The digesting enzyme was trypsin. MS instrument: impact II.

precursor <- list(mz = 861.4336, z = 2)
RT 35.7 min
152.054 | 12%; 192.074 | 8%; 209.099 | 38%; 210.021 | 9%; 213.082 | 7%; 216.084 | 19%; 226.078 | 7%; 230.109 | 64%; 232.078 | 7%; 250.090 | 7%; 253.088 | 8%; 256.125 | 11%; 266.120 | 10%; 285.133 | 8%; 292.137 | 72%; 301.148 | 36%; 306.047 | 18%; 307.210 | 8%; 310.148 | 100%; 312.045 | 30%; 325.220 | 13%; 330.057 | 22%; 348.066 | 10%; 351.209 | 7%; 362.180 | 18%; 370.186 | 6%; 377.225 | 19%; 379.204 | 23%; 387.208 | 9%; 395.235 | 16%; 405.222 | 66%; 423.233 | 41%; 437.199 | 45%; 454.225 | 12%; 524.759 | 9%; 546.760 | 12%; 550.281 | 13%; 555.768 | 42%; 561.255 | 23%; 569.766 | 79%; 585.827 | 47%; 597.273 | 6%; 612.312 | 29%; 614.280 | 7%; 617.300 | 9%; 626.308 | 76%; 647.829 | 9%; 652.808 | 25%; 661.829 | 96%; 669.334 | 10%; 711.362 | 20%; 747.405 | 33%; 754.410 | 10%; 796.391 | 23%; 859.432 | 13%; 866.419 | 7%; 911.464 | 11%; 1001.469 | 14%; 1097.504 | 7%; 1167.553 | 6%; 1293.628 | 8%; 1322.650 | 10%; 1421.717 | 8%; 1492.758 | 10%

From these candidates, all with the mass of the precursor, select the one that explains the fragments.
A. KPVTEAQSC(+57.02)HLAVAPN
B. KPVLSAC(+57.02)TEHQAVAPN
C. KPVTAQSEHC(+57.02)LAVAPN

Which one? A, KPVTEAQSC(+57.02)HLAVAPN.

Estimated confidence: almost certain, 99%
Peak assignments: {"y(2)": 230.11, "y(3)": 301.15, "b(3)-H2O": 307.21, "b(3)": 325.22, "y(5)-NH3": 454.23, "b(10)-NH3^2": 561.26, "b(10)^2": 569.77, "b(11)-H2O^2": 617.30, "b(11)^2": 626.31, "b(12)^2": 661.83, "b(13)^2": 711.36, "b(7)": 754.41, "b(9)": 1001.47, "y(11)": 1167.55, "b(12)": 1322.65, "b(13)": 1421.72, "b(14)": 1492.76}